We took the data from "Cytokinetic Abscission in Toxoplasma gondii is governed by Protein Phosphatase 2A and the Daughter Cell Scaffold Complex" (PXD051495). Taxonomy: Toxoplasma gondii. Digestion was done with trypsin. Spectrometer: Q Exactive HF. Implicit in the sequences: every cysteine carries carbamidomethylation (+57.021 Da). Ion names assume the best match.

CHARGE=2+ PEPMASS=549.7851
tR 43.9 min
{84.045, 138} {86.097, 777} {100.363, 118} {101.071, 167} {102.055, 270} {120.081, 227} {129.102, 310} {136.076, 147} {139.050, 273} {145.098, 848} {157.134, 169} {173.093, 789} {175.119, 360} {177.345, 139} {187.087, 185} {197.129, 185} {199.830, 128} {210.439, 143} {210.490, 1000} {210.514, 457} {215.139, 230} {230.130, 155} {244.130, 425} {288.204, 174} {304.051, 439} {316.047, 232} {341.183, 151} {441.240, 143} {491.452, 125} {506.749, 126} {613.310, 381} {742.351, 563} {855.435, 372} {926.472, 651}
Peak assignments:
- y1, 175.12
- y4, 613.31
- y5, 742.35
- y6, 855.44
- y7, 926.47
- b2, 173.09
- b3, 244.13
- a2, 145.10
- imm E-H2O, 84.05
- imm L/I, 86.10
- imm Q, 101.07
- imm E, 102.06
- imm F, 120.08
- imm Y, 136.08
Candidates: {"TAALEQFYR": "99%"}
Chemical formula: C50H75N13O15
Theoretical neutral mass: 1097.5506 Da
Cleavages seen: 5 of 8
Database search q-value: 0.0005
Protein match: Aminopeptidase N, putative (TGME49_224350, S8G5K8)
Taxon: Toxoplasma gondii